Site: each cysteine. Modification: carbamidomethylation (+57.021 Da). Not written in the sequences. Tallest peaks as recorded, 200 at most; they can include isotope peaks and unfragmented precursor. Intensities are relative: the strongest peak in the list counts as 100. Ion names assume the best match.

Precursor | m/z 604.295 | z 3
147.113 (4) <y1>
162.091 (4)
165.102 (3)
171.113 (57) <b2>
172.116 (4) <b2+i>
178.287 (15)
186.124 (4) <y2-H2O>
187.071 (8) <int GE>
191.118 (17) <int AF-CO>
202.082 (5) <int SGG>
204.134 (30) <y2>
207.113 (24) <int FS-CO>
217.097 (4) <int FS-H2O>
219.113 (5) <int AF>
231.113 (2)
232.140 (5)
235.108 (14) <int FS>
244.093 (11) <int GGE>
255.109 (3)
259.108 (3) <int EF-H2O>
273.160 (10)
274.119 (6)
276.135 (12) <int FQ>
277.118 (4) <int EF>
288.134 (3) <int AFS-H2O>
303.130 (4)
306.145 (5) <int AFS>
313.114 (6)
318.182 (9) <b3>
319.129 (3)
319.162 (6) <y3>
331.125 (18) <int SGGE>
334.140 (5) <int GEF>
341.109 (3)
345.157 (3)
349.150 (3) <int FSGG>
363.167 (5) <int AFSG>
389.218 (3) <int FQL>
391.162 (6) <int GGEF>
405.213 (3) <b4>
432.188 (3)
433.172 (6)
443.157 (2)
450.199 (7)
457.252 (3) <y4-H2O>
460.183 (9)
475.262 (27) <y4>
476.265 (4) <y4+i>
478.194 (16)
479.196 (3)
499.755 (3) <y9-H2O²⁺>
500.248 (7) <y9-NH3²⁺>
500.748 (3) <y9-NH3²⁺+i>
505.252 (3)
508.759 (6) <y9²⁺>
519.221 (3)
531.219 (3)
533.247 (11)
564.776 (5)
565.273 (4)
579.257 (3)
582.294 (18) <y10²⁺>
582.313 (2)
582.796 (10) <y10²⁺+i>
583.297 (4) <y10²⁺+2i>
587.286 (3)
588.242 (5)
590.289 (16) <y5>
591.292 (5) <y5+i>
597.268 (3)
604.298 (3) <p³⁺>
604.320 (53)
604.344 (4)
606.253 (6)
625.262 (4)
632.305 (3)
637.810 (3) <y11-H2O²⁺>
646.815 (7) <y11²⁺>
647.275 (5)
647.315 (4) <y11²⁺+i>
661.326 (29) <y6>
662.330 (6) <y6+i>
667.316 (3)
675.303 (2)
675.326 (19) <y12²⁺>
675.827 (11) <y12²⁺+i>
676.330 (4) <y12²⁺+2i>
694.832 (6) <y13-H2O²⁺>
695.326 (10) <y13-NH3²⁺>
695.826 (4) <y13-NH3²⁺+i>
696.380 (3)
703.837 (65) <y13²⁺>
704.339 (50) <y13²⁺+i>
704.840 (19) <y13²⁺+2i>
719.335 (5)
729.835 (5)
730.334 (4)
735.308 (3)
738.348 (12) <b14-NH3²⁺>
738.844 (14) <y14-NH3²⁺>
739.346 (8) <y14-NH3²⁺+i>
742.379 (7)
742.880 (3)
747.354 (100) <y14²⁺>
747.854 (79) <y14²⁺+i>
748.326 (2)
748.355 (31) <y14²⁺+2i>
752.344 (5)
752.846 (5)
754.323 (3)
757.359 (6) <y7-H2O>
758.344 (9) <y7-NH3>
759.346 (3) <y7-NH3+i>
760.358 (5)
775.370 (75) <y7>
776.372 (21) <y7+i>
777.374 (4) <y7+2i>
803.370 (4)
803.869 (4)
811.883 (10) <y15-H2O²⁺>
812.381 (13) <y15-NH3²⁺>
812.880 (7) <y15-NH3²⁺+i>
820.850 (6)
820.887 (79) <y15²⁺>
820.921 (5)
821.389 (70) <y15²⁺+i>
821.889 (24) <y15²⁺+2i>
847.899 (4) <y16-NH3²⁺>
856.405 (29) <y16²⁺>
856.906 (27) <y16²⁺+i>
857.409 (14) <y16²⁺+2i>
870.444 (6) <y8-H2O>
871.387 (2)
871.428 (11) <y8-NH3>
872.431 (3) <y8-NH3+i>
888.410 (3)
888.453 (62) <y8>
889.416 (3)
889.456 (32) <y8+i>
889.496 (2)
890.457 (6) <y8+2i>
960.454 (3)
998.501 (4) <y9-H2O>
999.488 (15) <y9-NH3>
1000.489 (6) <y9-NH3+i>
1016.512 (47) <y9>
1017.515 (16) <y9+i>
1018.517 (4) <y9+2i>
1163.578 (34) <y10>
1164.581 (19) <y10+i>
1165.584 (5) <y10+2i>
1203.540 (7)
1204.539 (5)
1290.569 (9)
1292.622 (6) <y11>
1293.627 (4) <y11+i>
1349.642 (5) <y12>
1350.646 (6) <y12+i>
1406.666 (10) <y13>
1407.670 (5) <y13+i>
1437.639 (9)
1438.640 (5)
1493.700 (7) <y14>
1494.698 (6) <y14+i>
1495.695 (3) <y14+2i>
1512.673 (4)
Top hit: VAFSGGEFQLNADRDGK
Estimated confidence: 0.99
Other contenders: none in contention
Modified residues: none; Molecular formula: C78H119N23O27; Calculated mass: 1809.8646 Da; Backbone bonds with an ion: 16 of 16; Species: Escherichia coli; Residues the ladder does not order: none

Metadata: The analysed material came from Escherichia coli. Sample details: run type: fraction series; strain: K12; material: affinity pull-down eluate from cell lysate; genotype: SPA-tagged nusG; treatment: anti-FLAG pull-down, bait NusG; extract: sulfo-SDA crosslinked tryptic peptides, peptide size exclusion fraction; fraction: SEC fraction 10. Peptides were generated by digestion with trypsin. Acquired on Orbitrap Fusion Lumos.